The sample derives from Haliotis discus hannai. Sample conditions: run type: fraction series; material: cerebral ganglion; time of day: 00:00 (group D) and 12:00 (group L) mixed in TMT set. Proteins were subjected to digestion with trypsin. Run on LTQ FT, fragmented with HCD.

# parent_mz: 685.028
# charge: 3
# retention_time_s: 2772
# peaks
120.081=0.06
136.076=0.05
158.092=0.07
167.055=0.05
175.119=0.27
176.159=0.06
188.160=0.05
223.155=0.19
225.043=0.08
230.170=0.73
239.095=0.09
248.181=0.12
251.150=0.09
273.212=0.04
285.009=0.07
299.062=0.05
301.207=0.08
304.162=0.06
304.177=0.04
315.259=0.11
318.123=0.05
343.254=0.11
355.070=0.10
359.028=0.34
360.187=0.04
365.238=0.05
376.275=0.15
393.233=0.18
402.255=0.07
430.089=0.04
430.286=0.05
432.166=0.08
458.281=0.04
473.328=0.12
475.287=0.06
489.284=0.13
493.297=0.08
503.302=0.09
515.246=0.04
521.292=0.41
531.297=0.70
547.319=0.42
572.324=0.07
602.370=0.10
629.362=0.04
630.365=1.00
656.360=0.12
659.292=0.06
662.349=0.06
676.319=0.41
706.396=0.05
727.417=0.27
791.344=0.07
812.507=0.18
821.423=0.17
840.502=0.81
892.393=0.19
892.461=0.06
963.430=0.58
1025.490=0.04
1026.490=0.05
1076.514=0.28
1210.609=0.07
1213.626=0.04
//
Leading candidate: [TMT6plex]-ATEVPLHIATDNLNC[Carbamidomethyl]R (prob. 0.99)
Molecular formula: C84[13C]4H146N25[15N]O28S
Matched intensity: 63%
Bond coverage: 12 of 15
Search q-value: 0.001
Protein: Tektin (A0A8F5VSB3)
Residues: 146-161
Annotation:
158.092 y1-NH3
175.119 y1
223.155 int. LH-CO
230.170 cleaved tag
251.150 int. LH
273.212 a1
301.207 b1
318.123 y2-NH3
402.255 b2
432.166 y3-NH3
489.284 b7++
503.302 a3
531.297 b3
602.370 a4
630.365 b4
659.292 y5-NH3
676.319 y5
727.417 b5
791.344 y6
812.507 a6
840.502 b6
892.393 y7
963.430 y8
1076.514 y9